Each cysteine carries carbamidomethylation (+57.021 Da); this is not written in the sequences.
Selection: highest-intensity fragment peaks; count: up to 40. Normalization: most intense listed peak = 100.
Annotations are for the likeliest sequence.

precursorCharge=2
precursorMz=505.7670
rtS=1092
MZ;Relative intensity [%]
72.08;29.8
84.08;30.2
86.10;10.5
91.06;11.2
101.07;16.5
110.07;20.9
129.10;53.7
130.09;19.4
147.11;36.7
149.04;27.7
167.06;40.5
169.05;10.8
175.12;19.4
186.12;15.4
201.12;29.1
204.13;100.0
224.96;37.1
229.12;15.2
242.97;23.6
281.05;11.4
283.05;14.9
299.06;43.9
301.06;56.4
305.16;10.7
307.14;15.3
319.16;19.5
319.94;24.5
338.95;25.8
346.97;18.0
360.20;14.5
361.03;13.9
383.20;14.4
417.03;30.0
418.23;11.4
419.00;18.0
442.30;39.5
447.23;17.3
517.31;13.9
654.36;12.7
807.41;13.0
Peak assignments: 147.11 y1 +K | 204.13 y2 +G | 319.16 y3 +D | 418.23 y4 +V | 654.36 y6 +HV | 229.12 b2 +VE | 129.10 y1-H2O | 130.09 y1-NH3 | 186.12 y2-H2O | 383.20 y7-NH3^2 | 447.23 y8-H2O^2 | 201.12 a2 | 72.08 Imm-V | 84.08 Imm-K-NH3 | 101.07 Imm-Q | 110.07 Imm-H
Peptide call: VEQHVVDGK (confident, 99%)
Mods: none
Calculated monoisotopic mass: 1009.5193 Da
Precursor error: +0.2 ppm
Share of listed intensity explained: 45%
Cleavages seen: 6 of 8
Protein match: RNA-splicing ligase RtcB homolog (Rtcb, Q99LF4)
Organism: Mus musculus
Observed mass: 1009.519 Da
Order not fixed by the main ion series: V1-E2, H4-V5

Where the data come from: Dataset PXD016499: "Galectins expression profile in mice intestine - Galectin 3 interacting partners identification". Organism: Mus musculus. Enzyme used for proteolysis: trypsin. Precursor fragmentation: HCD.